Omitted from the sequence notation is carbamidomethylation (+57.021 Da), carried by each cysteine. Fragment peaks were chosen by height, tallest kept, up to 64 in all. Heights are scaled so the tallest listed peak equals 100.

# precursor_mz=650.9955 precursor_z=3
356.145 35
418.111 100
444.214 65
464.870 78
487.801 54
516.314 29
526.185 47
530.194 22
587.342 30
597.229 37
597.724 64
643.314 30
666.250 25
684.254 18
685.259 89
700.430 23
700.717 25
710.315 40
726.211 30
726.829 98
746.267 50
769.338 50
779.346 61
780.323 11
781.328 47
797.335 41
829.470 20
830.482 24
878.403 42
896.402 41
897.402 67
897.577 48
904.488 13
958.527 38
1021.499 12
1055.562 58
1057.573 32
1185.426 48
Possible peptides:
  GSDHEASLVPEELAELVR, 99%
Theoretical neutral mass: 1949.9694 Da | Precursor mass error: -2.4 ppm | Share of listed intensity explained: 30% | Backbone bonds with an ion: 9 of 17 | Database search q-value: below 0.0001 | Protein match: N-acetylneuraminate-9-phosphate synthase (LOC113044320, A0A6P6JJU4) | Residues: 247-264 | Measured neutral mass: 1949.965 Da | Stretches of unproven order: G1-E5, P10-E11, E15-R18
Peaks accounted for:
- 356.145: int PEE
- 516.314: y4
- 526.185: b5
- 587.342: y5
- 597.229: b6
- 666.250: b7-H2O
- 684.254: b7
- 700.430: y6
- 769.338: a8
- 797.335: b8
- 829.470: y7
- 878.403: b9-H2O
- 896.402: b9
- 1055.562: y9

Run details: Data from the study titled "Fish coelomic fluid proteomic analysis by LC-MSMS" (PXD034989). Proteins were cut into peptides with trypsin. Data acquired on timsTOF Pro.